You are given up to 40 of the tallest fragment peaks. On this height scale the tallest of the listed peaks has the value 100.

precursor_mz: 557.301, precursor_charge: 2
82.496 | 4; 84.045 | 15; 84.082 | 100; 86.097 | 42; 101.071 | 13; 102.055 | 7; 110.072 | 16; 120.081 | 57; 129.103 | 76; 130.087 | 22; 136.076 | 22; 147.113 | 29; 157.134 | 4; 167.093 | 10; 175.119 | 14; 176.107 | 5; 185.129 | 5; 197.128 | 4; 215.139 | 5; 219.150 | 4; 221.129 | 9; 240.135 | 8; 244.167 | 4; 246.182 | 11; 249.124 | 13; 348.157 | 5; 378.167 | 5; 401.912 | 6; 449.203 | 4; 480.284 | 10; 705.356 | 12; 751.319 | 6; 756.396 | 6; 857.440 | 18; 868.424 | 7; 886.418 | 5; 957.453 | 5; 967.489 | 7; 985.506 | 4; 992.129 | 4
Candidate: KQTFEAYVK (prob. 99%)
Mods: none | Theoretical neutral mass: 1112.5866 Da | Bond coverage: 7 of 8
Annotation:
m/z 147.113: y1+
m/z 246.182: y2+
m/z 480.284: y4+
m/z 756.396: y6+
m/z 857.440: y7+
m/z 985.506: y8+
m/z 705.356: b6+
m/z 868.424: b7+
m/z 967.489: b8+
m/z 129.103: y1-H2O+
m/z 130.087: y1-NH3+
m/z 240.135: b2-NH3+
m/z 348.157: internal-FEA
m/z 378.167: internal-TFE
m/z 449.203: internal-TFEA
m/z 84.045: immonium E-H2O
m/z 84.082: immonium K-NH3
m/z 101.071: immonium Q
m/z 102.055: immonium E
m/z 120.081: immonium F
m/z 136.076: immonium Y

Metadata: Species of origin: Schistosoma mansoni. Sample details: material: esophageal fragment; time: adult, 45 days after mouse infection. The enzyme used for digestion was trypsin.